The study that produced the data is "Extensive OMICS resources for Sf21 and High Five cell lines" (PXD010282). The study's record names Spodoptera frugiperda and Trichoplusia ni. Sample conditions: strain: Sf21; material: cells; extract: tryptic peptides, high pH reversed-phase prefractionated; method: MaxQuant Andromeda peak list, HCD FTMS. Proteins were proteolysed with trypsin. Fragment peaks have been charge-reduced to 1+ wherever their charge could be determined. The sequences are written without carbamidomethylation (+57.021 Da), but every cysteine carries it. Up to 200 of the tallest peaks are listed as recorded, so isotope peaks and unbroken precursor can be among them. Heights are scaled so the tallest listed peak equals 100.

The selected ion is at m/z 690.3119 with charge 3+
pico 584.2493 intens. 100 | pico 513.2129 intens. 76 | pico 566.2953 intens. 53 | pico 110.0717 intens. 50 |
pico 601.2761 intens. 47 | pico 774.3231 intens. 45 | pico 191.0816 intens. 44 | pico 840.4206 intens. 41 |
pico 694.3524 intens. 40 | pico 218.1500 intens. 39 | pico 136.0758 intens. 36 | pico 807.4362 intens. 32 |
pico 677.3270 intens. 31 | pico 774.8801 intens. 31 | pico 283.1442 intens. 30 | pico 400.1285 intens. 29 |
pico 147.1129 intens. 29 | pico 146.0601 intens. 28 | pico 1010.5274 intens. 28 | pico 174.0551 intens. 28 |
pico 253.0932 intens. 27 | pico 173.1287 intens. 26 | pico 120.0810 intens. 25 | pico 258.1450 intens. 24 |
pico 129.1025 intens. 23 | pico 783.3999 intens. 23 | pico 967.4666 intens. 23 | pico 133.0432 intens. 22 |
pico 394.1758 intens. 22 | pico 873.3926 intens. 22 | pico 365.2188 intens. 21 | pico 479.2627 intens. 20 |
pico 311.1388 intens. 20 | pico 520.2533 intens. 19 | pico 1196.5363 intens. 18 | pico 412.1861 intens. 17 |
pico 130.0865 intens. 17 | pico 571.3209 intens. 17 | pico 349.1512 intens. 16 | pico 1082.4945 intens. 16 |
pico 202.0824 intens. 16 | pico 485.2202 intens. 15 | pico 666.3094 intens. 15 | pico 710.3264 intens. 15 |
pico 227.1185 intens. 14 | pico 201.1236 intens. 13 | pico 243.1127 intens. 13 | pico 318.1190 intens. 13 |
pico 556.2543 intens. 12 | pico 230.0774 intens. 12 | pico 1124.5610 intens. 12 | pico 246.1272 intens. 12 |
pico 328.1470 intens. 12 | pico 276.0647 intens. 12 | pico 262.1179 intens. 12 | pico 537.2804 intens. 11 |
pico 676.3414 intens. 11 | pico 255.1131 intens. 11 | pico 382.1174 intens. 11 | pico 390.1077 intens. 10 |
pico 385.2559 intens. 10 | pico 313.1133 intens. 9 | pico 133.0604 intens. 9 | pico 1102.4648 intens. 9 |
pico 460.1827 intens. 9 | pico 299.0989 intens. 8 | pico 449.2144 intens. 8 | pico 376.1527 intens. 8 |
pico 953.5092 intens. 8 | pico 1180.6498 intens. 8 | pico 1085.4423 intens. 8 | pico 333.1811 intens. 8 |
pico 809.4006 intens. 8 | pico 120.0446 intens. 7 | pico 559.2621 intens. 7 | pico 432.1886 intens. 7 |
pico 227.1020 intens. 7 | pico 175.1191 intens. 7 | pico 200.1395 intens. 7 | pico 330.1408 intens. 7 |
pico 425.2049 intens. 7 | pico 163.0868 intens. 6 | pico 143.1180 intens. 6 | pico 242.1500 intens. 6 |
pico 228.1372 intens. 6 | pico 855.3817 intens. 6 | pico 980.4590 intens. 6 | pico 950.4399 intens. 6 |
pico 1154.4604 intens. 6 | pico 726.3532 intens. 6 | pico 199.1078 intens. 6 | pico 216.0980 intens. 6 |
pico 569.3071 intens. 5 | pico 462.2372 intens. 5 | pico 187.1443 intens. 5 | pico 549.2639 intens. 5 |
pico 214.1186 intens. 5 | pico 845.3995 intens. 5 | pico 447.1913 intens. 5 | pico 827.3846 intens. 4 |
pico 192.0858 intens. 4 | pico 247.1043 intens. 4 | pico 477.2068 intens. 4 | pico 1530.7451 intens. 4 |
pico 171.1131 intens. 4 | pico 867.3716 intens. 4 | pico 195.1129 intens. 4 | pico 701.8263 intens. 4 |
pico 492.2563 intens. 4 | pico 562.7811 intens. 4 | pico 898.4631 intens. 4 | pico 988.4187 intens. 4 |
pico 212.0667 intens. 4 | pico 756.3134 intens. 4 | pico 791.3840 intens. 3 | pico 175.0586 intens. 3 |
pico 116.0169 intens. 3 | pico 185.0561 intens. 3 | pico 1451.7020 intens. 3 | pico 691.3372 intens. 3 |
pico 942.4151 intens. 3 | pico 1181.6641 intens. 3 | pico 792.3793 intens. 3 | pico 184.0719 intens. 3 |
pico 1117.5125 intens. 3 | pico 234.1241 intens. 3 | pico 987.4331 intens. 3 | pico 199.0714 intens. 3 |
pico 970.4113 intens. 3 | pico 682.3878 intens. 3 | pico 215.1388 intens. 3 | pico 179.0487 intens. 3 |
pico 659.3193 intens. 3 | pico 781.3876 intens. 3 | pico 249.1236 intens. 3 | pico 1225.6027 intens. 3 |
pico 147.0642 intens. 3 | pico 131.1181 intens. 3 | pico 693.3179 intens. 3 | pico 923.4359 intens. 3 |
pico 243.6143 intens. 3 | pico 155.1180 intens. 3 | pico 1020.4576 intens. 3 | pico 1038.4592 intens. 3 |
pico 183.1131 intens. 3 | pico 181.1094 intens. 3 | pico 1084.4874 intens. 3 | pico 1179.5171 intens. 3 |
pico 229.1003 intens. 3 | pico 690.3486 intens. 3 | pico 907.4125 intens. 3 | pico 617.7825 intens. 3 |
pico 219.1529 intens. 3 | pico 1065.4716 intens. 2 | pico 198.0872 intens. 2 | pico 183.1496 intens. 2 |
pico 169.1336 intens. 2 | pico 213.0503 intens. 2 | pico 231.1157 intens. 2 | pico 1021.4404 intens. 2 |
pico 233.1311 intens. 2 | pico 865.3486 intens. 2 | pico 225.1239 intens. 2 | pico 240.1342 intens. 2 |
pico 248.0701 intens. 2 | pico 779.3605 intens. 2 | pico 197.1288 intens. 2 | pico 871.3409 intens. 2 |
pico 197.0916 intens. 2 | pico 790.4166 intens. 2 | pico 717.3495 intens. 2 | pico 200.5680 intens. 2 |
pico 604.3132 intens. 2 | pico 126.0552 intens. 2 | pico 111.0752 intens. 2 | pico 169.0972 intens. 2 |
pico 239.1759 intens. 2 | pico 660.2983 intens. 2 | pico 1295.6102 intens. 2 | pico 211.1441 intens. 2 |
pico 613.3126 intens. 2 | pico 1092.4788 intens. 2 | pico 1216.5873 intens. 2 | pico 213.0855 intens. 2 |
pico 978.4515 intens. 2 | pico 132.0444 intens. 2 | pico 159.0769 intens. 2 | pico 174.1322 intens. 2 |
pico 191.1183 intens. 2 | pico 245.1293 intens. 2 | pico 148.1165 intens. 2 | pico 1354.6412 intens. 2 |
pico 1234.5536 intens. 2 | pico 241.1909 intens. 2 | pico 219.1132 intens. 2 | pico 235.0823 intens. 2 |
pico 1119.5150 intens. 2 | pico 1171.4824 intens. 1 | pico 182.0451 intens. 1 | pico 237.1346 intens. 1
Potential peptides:
1) HDM[Oxidation]LAW[Trp->Kynurenin]VNDCLQSNFAK - 0.90
Formula: C88H133N25O29S2
Calculated monoisotopic mass: 2067.9142 Da
Error: -0.2 ppm
Matched intensity: 53%
Bond coverage: 15 of 16
Observed mass: 2067.914 Da
Stretches of unproven order: H1-D2
Ion assignments:
b5 584.2493
b4 513.2129
y5 566.2953
Imm-H 110.0717
b6 774.3231
y6 694.3524
y2 218.1500
y7 807.4362
y6-NH3 677.3270
b3 400.1285
y1 147.1129
b2 253.0932
Imm-F 120.0810
y1-H2O 129.1025
y8 967.4666
Imm-C(cam) 133.0432
b7 873.3926
y3 365.2188
y4 479.2627
b5-CH4SO 520.2533
y10 1196.5363
y1-NH3 130.0865
int(SNF) 349.1512
y9 1082.4945
int(SN) 202.0824
b8-H2O^2 485.2202
b6-CH4SO 710.3264
y2-NH3 201.1236
a5 556.2543
int(ND) 230.0774
int(DC) 276.0647
int(AW[Trp->Kynurenin]) 262.1179
y6-H2O 676.3414
b3-H2O 382.1174
int(NDC) 390.1077
b9 1102.4648
b4-CH4SO 449.2144
int(DM[Oxidation]L) 376.1527
b9-NH3 1085.4423
y2-H2O 200.1395
int(QSN) 330.1408
int(LQ) 242.1500
b7-H2O 855.3817
y8-NH3 950.4399
int(QS) 216.0980
y4-NH3 462.2372
y5-NH3 549.2639
int(VN) 214.1186
a7 845.3995
int(DM[Oxidation]LA) 447.1913
int(QSNF) 477.2068
b6-H2O 756.3134
int(SN-H2O) 184.0719
int(AW[Trp->Kynurenin]-CO) 234.1241
b8 987.4331
b8-NH3 970.4113
b8-CH4SO 923.4359
b9-CH4SO 1038.4592
y3^2 183.1131
y10-NH3 1179.5171
y2 iso1 219.1529
y9-NH3 1065.4716
int(QS-H2O) 198.0872
y4^2 240.1342
int(DC-CO) 248.0701
y7-NH3 790.4166
b3^2 200.5680
Imm-H iso1 111.0752
y11 1295.6102
int(FA-CO) 191.1183
y1 iso1 148.1165
int(FA) 219.1132
b2-H2O 235.0823